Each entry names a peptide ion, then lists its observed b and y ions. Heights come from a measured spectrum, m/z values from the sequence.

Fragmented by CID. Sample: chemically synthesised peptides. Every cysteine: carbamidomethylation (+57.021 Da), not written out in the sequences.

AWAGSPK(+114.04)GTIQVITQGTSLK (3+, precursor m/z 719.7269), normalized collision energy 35
253.153	1	y5++
258.124	24	b2
260.197	4	y2
317.182	1	y6++
329.161	12	b3
347.229	20	y3
367.706	3	y7++
386.182	7	b4
424.248	5	y8++
435.217	1	b8++
448.277	14	y4
473.214	30	b5
473.782	11	y9++
485.741	6	b9++
505.298	35	y5
537.811	14	y10++
542.283	9	b10++
570.267	6	b6
594.353	10	y11++
606.312	27	b11++
633.357	38	y6
644.877	12	y12++
655.846	41	b12++
673.388	8	y13++
712.388	3	b13++
734.404	63	y7
762.912	11	b14++
794.457	5	y14++
812.405	15	b7
826.941	29	b15++
842.983	100	y15++
847.488	74	y8
855.452	13	b16++
869.426	5	b8
886.499	20	y16++
905.976	57	b17++
915.010	30	y17++
946.557	32	y9
949.492	10	b18++
950.529	98	y18++
970.474	11	b9
1006.034	6	b19++
1043.568	2	y19++
1074.615	19	y10
1083.558	12	b10
1211.617	4	b11
1310.685	2	b12
1423.769	1	b13

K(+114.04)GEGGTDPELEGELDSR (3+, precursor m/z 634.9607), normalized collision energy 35
243.619	1	b4++
262.151	16	y2
377.178	18	y3
380.167	2	b7++
403.188	2	y7++
429.209	2	b3
459.730	9	y8++
486.231	1	b4
490.262	26	y4
493.215	7	b9++
543.252	2	b5
549.757	52	b10++
572.778	48	y10++
614.278	100	b11++
619.305	14	y5
644.300	5	b6
676.326	81	y6
707.310	26	b13++
709.326	2	y13++
737.836	2	y14++
759.327	27	b7
763.852	17	b14++
802.358	1	y15++
805.369	38	y7
821.366	23	b15++
830.868	2	y16++
856.380	2	b8
864.882	2	b16++
918.453	8	y8
985.422	10	b9
1047.495	1	y9
1098.506	3	b10

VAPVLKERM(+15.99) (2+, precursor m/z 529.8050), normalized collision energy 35
166.053	2	y1
322.154	2	y2
367.234	1	b4
444.752	100	y7++
447.282	3	b8++
451.197	4	y3
480.318	11	b5
579.292	6	y4
692.376	7	y5
791.444	1	y6
888.497	4	y7
893.557	2	b8

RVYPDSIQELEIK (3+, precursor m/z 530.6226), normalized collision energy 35
260.197	9	y2
316.187	3	y5++
359.680	4	b6++
380.216	35	y6++
389.239	18	y3
416.222	36	b7++
419.240	9	b3
436.758	10	y7++
480.274	27	y8++
502.324	77	y4
516.293	2	b4
544.772	16	b9++
586.314	2	y10++
601.314	28	b10++
631.320	43	b5
665.836	29	b11++
718.352	33	b6
722.378	42	b12++
759.425	100	y6
831.436	17	b7
872.509	1	y7
959.495	2	b8
1088.537	2	b9
1330.664	1	b11

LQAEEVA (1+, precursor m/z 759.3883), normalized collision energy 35
242.150	2	b2
313.187	2	b3
442.230	7	b4
447.209	1	y4
518.246	5	y5
571.272	22	b5
670.341	100	b6

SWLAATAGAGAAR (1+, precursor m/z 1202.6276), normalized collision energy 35
374.215	20	y4
387.203	20	b3
445.252	6	y5
502.273	74	y6
529.277	33	b5
573.310	80	y7
674.358	33	y8
745.395	63	y9
758.383	9	b8
816.432	60	y10
829.420	23	b9
886.442	33	b10
929.516	100	y11
957.479	73	b11
1028.516	43	b12
1115.596	43	y12